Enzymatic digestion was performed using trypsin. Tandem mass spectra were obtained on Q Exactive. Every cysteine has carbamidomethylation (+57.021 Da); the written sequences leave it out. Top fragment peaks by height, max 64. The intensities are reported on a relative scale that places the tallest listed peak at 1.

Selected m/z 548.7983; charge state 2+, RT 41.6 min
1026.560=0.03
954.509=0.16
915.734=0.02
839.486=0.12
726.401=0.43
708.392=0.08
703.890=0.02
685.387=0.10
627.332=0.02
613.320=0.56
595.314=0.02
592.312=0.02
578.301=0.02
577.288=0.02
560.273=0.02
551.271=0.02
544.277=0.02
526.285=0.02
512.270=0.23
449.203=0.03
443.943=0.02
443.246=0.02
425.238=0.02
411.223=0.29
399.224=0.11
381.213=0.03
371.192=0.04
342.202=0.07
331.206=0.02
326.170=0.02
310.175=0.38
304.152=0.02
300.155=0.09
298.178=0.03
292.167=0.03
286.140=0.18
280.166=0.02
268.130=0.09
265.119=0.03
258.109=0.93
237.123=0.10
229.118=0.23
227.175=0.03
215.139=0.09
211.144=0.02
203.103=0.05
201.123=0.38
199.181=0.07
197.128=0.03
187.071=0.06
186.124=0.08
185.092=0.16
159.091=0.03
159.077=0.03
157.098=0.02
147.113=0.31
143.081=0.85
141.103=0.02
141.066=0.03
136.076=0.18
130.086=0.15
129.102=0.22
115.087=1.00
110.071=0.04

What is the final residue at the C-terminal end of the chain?
K (lysine).

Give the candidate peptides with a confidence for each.
#1 AADLLTTTYK (confidence 99%)

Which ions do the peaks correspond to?
115.087	a2
129.102	y1-H2O
130.086	y1-NH3
136.076	imm(Y)
143.081	b2
147.113	y1
159.077	internal AD-CO
185.092	internal TT-H2O
187.071	internal AD
197.128	internal LT-H2O
199.181	internal LL-CO
201.123	internal DL-CO
203.103	internal TT
215.139	internal LT
227.175	internal LL
229.118	internal DL
237.123	internal TY-CO
258.109	b3
265.119	internal TY
286.140	internal TTT-H2O
292.167	y2-H2O
300.155	internal ADL
304.152	internal TTT
310.175	y2
342.202	internal DLL
371.192	b4
411.223	y3
443.246	internal DLLT
512.270	y4
613.320	y5
708.392	y6-H2O
726.401	y6
839.486	y7
954.509	y8

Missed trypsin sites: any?
No missed sites.

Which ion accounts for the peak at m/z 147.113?
Peak at m/z 147.113, assigned y1: the last residue (K), charge 1+.